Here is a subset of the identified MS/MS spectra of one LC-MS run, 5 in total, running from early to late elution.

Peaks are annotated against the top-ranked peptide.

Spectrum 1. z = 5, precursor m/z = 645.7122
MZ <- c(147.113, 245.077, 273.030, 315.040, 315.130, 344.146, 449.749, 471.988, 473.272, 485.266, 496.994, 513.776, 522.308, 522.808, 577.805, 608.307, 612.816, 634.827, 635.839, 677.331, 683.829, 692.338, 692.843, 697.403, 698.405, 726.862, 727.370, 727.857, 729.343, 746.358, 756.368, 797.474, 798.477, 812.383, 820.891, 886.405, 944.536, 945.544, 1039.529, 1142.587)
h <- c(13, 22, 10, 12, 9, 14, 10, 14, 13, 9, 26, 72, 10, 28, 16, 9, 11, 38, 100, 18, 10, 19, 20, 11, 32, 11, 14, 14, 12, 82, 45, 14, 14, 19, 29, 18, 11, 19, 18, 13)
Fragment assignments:
b6 746.358
y10^2 513.776
y15^2 756.368
y12^2 634.827
y16^2 820.891
y13^2 13C 692.843
y13^2 692.338
y16-NH3^2 812.383
b12^2 677.331
b9 1039.529
y17^2 886.405
y11^2 577.805
y14^2 727.857
b13^2 13C 727.370
b6-NH3 729.343
b13^2 726.862
b11^2 612.816
y8^2 449.749
y13-NH3^2 683.829
y9^2 485.266
internal-QGE 315.130
internal-PPVQGE 608.307
Call: RPQYSNPPVQGEVMEGADNQGAGEQGRPVR picked at isotope +1
Reliability: fairly high, 90%
Mods: none
Calculated monoisotopic mass: 3222.5225 Da
Matched intensity: 57%
Cleavages seen: 14 of 29
Precursor neutral mass: 3223.525 Da (M+1 peak)
Stretches of unproven order: R1-N6, P7-V9, Q10-G11, G23-R30

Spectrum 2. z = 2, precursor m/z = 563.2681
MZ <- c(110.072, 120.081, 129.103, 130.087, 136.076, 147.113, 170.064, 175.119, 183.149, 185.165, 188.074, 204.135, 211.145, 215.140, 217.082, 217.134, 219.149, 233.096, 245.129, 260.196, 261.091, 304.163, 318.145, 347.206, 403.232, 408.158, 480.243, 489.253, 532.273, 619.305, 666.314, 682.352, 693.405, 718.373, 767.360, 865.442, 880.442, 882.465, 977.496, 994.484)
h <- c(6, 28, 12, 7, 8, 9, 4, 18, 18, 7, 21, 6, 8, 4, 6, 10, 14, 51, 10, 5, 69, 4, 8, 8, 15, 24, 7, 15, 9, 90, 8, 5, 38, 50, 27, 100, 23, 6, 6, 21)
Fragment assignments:
y7 865.442
y5 619.305
b2 261.091
a2 233.096
y6 718.373
imm. F 120.081
b3 408.158
y8 994.484
y1 175.119
y3 403.232
y4 532.273
internal-SE 217.082
y2 304.163
Call: MEFVSEVQ[+0.9840]R
Reliability: high, 99%
Mods: deamidation on Q8
Calculated monoisotopic mass: 1124.5172 Da
Precursor error: +3.9 ppm
Matched intensity: 62%
Cleavages seen: 8 of 8
Precursor neutral mass: 1124.522 Da
Stretches of unproven order: none

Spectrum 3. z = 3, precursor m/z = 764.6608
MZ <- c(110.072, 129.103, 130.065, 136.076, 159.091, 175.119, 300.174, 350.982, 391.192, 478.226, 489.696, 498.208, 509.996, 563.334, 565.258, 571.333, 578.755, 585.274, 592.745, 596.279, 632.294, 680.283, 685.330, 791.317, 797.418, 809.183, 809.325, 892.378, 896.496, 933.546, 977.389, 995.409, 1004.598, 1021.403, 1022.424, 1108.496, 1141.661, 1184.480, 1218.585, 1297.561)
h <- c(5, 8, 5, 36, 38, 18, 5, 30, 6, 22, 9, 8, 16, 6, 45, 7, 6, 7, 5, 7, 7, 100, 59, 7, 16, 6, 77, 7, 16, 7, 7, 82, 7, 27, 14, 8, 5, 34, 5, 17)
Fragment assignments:
y6 680.283
y8 995.409
y7 809.325
y5 565.258
b3^2 159.091
imm. Y 136.076
b10 1184.480
b9 1021.403
y4 478.226
y1 175.119
b11 1297.561
y8-NH3^2 489.696
y8^2 498.208
y9 1108.496
b8 892.378
b6 632.294
y7-H2O 791.317
y8-H2O 977.389
y3 391.192
b10^2 592.745
Call: SKTEADMEEYIWEN[+0.9840]SSSER
Reliability: high, 99%
Mods: deamidation on N14
Calculated monoisotopic mass: 2290.9536 Da
Precursor error: +3.0 ppm
Matched intensity: 70%
Cleavages seen: 12 of 18
Precursor neutral mass: 2290.961 Da
Stretches of unproven order: S1-T3, E4-D6, M7-E8, S17-E18

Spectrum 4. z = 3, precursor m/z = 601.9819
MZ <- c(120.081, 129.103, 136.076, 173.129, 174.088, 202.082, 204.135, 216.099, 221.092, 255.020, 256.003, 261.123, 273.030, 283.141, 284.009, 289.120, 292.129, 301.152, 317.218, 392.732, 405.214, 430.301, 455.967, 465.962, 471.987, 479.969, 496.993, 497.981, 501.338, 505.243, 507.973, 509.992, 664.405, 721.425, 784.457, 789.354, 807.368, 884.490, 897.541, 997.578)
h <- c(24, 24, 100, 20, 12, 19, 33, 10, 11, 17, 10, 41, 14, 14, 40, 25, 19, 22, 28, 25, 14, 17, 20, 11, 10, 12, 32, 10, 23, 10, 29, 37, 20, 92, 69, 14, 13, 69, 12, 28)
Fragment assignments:
imm. Y 136.076
y7 721.425
y8 884.490
y2 204.135
y9 997.578
y3 317.218
y1-H2O 129.103
imm. F 120.081
y5 501.338
b3 301.152
y6 664.405
internal-GFS 292.129
b2 202.082
y4 430.301
internal-QLY 405.214
b3-H2O 283.141
b8-H2O 789.354
b8 807.368
a2 174.088
internal-YG 221.092
internal-SQ 216.099
b5 505.243
Call: NSVGFSSQLYGYALLGK
Reliability: high, 99%
Mods: none
Calculated monoisotopic mass: 1802.9203 Da
Precursor error: +2.0 ppm
Matched intensity: 59%
Cleavages seen: 11 of 16
Precursor neutral mass: 1802.924 Da
Stretches of unproven order: N1-S2, G4-F5, S6-Q8, G16-K17

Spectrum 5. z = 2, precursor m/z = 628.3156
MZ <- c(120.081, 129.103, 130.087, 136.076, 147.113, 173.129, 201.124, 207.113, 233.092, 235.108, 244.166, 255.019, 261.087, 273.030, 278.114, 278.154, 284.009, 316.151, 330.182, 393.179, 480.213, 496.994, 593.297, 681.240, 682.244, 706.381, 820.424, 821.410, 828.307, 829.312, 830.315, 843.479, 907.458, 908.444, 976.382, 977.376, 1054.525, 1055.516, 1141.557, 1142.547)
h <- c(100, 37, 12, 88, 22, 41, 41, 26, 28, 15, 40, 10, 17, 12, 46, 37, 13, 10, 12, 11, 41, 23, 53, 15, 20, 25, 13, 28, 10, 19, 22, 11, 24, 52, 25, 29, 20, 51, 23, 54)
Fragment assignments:
imm. F 120.081
y10 1142.547
y5 593.297
y8 908.444
y9 1055.516
y4 480.213
b2 201.124
a2 173.129
y1-H2O 129.103
y2 278.154
y7 821.410
internal-SF-CO 207.113
y6 706.381
y1 147.113
internal-SF 235.108
b3-H2O 330.182
y1-NH3 130.087
y3 393.179
internal-SN[+0.9840]I 316.151
Call: ISFSN[+0.9840]IISDMK
Reliability: high, 99%
Mods: deamidation on N5
Calculated monoisotopic mass: 1254.6166 Da
Precursor error: +0.0 ppm
Matched intensity: 57%
Cleavages seen: 10 of 10
Precursor neutral mass: 1254.617 Da
Stretches of unproven order: none

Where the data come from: Material from Homo sapiens was analysed. Proteins were proteolysed with trypsin. Fragmentation mode: HCD.